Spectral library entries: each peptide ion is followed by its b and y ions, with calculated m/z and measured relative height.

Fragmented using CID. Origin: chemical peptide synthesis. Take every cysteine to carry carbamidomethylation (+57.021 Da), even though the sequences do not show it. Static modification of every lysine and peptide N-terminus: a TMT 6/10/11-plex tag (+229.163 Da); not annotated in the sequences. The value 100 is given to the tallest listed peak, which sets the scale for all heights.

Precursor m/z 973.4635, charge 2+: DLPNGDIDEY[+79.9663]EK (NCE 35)
841.4253 [100%](b6) 1105.5016 [81%](y6) 1069.5364 [72%](b8) 1488.6456 [58%](y10) 345.1971 [51%](b1)
458.2812 [50%](b2) 954.5094 [45%](b7) 1601.7297 [27%](y11) 877.3906 [24%](y4) 376.2757 [23%](y1)
992.4175 [21%](y5) 1391.5929 [19%](y9) 748.3480 [18%](y3) 1277.5500 [16%](y8) 669.3769 [14%](b4)
1198.5789 [14%](b9) 744.8265 [12%](y10^2) 1570.6511 [12%](b11) 801.3685 [9%](y11^2) 726.3984 [7%](b5)
1220.5286 [7%](y7) 505.3183 [6%](y2) 555.3340 [4%](b3) 1441.6085 [4%](b10) 696.3001 [3%](y9^2)
553.2545 [1%](y6^2)

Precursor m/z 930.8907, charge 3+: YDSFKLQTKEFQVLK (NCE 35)
1142.2058 [100%](y13^2) 900.0372 [84%](b9^2) 376.2757 [71%](y1) 964.5585 [51%](b10^2) 508.2605 [37%](b2)
1102.1219 [33%](b12^2) 1038.0927 [30%](b11^2) 863.5552 [28%](y5) 1199.7192 [28%](y14^2) 1099.6188 [24%](b5)
1151.6561 [22%](b13^2) 489.3598 [21%](y2) 1208.1982 [21%](b14^2) 716.4868 [20%](y4) 588.4282 [16%](y3)
725.9553 [16%](y8^2) 846.5267 [16%](y10^2) 992.5978 [16%](y6) 675.4315 [14%](y7^2) 1025.1556 [12%](y11^2)
670.8843 [11%](b7^2) 789.9846 [11%](y9^2) 1212.7029 [9%](b6) 1340.7615 [8%](b7) 550.3130 [7%](b5^2)
742.3609 [7%](b4) 1349.8557 [7%](y7) 1450.9033 [7%](y8) 393.2336 [5%](b1) 595.2925 [5%](b3)
606.8551 [5%](b6^2) 1098.6898 [5%](y12^2) 721.4082 [4%](b8^2) 1578.9619 [4%](y9) 1441.8091 [3%](b8)
1692.0460 [3%](y10) 358.7470 [1%](y4^2) 496.8026 [1%](y6^2)

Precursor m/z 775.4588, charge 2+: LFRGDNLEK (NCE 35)
732.4453 [100%](y4) 818.4722 [83%](b5) 376.2757 [43%](y1) 1174.6418 [37%](b8) 904.4937 [19%](y6)
646.4238 [10%](b3) 703.4453 [9%](b4) 587.8245 [8%](b8^2) 604.3353 [8%](y8^2) 490.3227 [7%](b2)
505.3183 [7%](y2) 618.4024 [7%](y3) 1060.5948 [7%](y7) 932.5151 [6%](b6) 343.2543 [5%](b1)
1207.6632 [4%](y8) 530.8011 [3%](y7^2) 847.4723 [2%](y5) 1045.5992 [2%](b7) 466.7612 [1%](b6^2)

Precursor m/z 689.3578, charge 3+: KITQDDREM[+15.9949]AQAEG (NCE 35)
522.8263 [100%](b5^2) 895.9772 [46%](b11^2) 580.3398 [44%](b6^2) 658.3903 [27%](b7^2) 931.4957 [27%](b12^2)
1022.4208 [21%](y9) 722.9116 [12%](b8^2) 831.9479 [12%](b10^2) 907.3938 [12%](y8) 465.3128 [8%](b4^2)
294.2177 [6%](b1^2) 401.2836 [6%](b3^2) 796.4293 [6%](b9^2) 350.7597 [4%](b2^2) 1044.6454 [4%](b5)
587.4281 [2%](b1) 1137.4478 [2%](y10)

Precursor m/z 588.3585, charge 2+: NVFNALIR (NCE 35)
888.5141 [100%](b6) 775.4300 [71%](b5) 1001.5981 [54%](b7) 733.4355 [47%](y6) 832.5040 [36%](y7)
344.2131 [35%](b1) 443.2816 [32%](b2) 704.3929 [27%](b4) 175.1190 [15%](y1) 472.3242 [7%](y4)
288.2030 [4%](y2) 401.2871 [4%](y3) 590.3500 [2%](b3)

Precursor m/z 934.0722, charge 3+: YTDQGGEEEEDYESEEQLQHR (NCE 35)
609.3082 [100%](b3) 1026.4963 [100%](y8) 1482.6069 [86%](b11) 810.4217 [76%](y6) 1155.5389 [71%](y9)
553.3205 [67%](y4) 737.3668 [67%](b4) 910.8821 [67%](y14^2) 980.4523 [67%](b7) 1109.4949 [62%](b8)
440.2365 [52%](y3) 1096.4541 [52%](y18^2) 1238.5375 [52%](b9) 659.8047 [48%](y10^2) 681.3791 [48%](y5)
851.4097 [48%](b6) 1367.5801 [48%](b10) 513.7518 [43%](y8^2) 794.3882 [43%](b5) 717.3182 [38%](y11^2)
846.3608 [38%](y13^2) 312.1779 [33%](y2) 781.8395 [33%](y12^2) 1313.5487 [29%](b20^2) 1318.6022 [29%](y10)
1645.6703 [29%](b12) 1774.7129 [29%](b13) 1433.6292 [24%](y11) 578.2731 [19%](y9^2) 1204.4915 [19%](y20^2)
494.2812 [14%](b2) 1032.4249 [14%](y17^2) 393.2336 [10%](b1) 405.7145 [10%](y6^2) 939.4643 [10%](y7)
1562.6718 [10%](y12) 1003.9141 [5%](y16^2) 1691.7144 [5%](y13)

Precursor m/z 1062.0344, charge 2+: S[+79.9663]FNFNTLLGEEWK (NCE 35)
877.4617 [100%](y5) 990.5458 [73%](y6) 562.3550 [37%](y2) 691.3976 [32%](y3) 1318.7205 [32%](y9)
1103.6299 [31%](y7) 1204.6775 [31%](y8) 1246.6071 [31%](b8) 1465.7888 [19%](y10) 1726.9001 [19%](y12)
1579.8318 [17%](y11) 376.2757 [16%](y1) 919.3912 [16%](b5) 820.4402 [14%](y4) 1561.7137 [14%](b11)
805.3483 [13%](b4) 1432.6711 [12%](b10) 658.2799 [9%](b3) 1747.7930 [8%](b12) 397.1686 [6%](b1)
1303.6285 [5%](b9) 1133.5229 [4%](b7) 1020.4389 [3%](b6) 544.2370 [2%](b2)

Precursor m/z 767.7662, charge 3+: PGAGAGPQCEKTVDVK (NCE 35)
913.9772 [100%](b14^2) 475.3441 [95%](y2) 574.3762 [33%](y6^2) 924.0085 [27%](y13^2) 859.9792 [25%](y11^2)
376.2757 [19%](y1) 963.5114 [19%](b15^2) 590.3711 [16%](y3) 806.9295 [16%](b12^2) 831.4684 [14%](y10^2)
856.4637 [14%](b13^2) 583.3401 [12%](b5) 640.3616 [12%](b6) 737.4144 [12%](b7) 756.4057 [12%](b11^2)
790.4872 [12%](y5) 988.0378 [12%](y15^2) 455.2816 [11%](b3) 1154.5461 [11%](b10) 512.3030 [10%](b4)
689.4395 [10%](y4) 718.9128 [10%](y8^2) 895.4977 [10%](y12^2) 959.5270 [10%](y14^2) 384.2444 [7%](b2)
865.4730 [7%](b8) 638.8975 [5%](y7^2) 1025.5035 [3%](b9) 1147.7451 [3%](y6) 782.9421 [1%](y9^2)

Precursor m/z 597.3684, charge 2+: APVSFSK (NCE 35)
893.5294 [100%](y6) 301.2073 [43%](b1) 697.4082 [21%](y4) 463.3078 [11%](y2) 610.3762 [8%](y3)
497.3285 [7%](b3) 376.2757 [6%](y1) 584.3605 [5%](b4) 447.2683 [4%](y6^2) 731.4290 [4%](b5)
796.4766 [3%](y5) 818.4610 [3%](b6) 398.2601 [2%](b2)

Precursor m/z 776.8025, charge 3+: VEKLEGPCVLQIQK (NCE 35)
757.4341 [100%](y11^2) 856.4945 [64%](b11^2) 745.4769 [63%](y4) 529.3365 [40%](b5^2) 686.3890 [37%](b8^2)
735.9232 [30%](b9^2) 617.4184 [29%](y3) 858.5610 [28%](y5) 792.4652 [25%](b10^2) 913.0365 [20%](b12^2)
376.2757 [19%](y1) 504.3343 [19%](y2) 1057.6658 [14%](b5) 977.0658 [13%](b13^2) 464.8152 [9%](b4^2)
557.8472 [9%](b6^2) 928.6232 [9%](b4) 957.6295 [9%](y6) 1000.5844 [9%](y13^2) 1271.7343 [8%](y9)
1114.6873 [7%](b6) 606.3737 [6%](b7^2) 700.8921 [6%](y10^2) 408.2732 [5%](b3^2) 607.8600 [5%](y8^2)
936.0630 [5%](y12^2) 458.2812 [3%](b2) 636.3708 [3%](y9^2) 815.5391 [3%](b3) 1214.7129 [3%](y8)
329.2386 [2%](b1) 559.3337 [2%](y7^2) 1470.8391 [2%](b9) 1583.9231 [2%](b10)

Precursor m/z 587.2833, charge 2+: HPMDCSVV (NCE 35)
528.7438 [100%](b7^2) 479.2096 [96%](b6^2) 435.6936 [48%](b5^2) 367.2291 [22%](b1) 807.3375 [22%](y7)
710.3493 [19%](b4) 957.4120 [11%](b6) 464.2819 [7%](b2) 595.3224 [7%](b3) 870.3799 [7%](b5)

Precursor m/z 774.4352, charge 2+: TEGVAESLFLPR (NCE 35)
732.4403 [100%](y6) 616.3503 [82%](b4) 816.4301 [76%](b6) 460.2605 [61%](b2) 517.2819 [54%](b3)
544.8086 [53%](y10^2) 687.3875 [47%](b5) 932.5200 [42%](y8) 1088.6099 [42%](y10) 1016.5461 [31%](b8)
1163.6146 [30%](b9) 331.2179 [28%](b1) 903.4621 [26%](b7) 532.3242 [20%](y4) 861.4828 [18%](y7)
272.1717 [16%](y2) 1276.6986 [16%](b10) 645.4083 [14%](y5) 1373.7513 [14%](b11) 1217.6525 [11%](y11)
385.2558 [9%](y3) 1031.5884 [8%](y9) 466.7636 [4%](y8^2) 431.2451 [1%](y7^2)

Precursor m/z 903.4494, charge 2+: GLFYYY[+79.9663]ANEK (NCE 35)
547.3442 [100%](b3) 1259.5547 [91%](y7) 710.4075 [81%](b4) 1096.4913 [74%](y6) 400.2757 [69%](b2)
376.2757 [53%](y1) 873.4708 [47%](b5) 933.4280 [41%](y5) 1406.6230 [40%](y8) 619.3613 [36%](y3)
690.3984 [36%](y4) 1430.6230 [36%](b9) 548.7493 [35%](y6^2) 1116.5005 [24%](b6) 505.3183 [23%](y2)
287.1917 [22%](b1) 1301.5806 [19%](b8) 1187.5376 [13%](b7) 1519.7072 [8%](y9) 760.3572 [2%](y9^2)
703.8152 [1%](y8^2)

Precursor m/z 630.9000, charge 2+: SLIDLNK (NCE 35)
603.4027 [100%](y3) 658.3973 [97%](b4) 718.4297 [33%](y4) 430.2863 [24%](b2) 543.3704 [22%](b3)
831.5137 [22%](y5) 490.3187 [16%](y2) 317.2022 [14%](b1) 376.2757 [13%](y1) 944.5978 [12%](y6)
771.4814 [11%](b5) 885.5243 [8%](b6) 472.8026 [4%](y6^2)